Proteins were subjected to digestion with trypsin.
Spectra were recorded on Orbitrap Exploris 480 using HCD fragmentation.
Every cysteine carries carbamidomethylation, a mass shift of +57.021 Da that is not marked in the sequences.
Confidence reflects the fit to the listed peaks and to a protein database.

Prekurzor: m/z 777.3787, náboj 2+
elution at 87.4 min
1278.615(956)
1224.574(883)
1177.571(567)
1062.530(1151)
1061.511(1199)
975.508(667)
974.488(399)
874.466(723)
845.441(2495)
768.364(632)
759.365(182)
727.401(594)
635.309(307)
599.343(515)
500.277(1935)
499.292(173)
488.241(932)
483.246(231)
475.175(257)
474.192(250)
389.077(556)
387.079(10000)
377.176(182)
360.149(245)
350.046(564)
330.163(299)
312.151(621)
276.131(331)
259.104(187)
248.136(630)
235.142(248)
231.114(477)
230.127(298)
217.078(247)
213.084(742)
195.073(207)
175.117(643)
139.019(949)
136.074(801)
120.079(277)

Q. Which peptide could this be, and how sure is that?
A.
1. ETVYSEPLFPSER (0.99)

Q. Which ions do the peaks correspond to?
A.
y1: 175.117
y4: 488.241
y5: 635.309
y7: 845.441
y8: 974.488
y9: 1061.511
y10: 1224.574
b3: 330.163
b2-H2O: 213.084
b3-H2O: 312.151
prec-H2O 2+: 768.364
imm F: 120.079
imm Y: 136.074

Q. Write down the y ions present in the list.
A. y1, y4, y5, y7, y8, y9 and y10.

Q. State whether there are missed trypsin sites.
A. Missed sites: 0.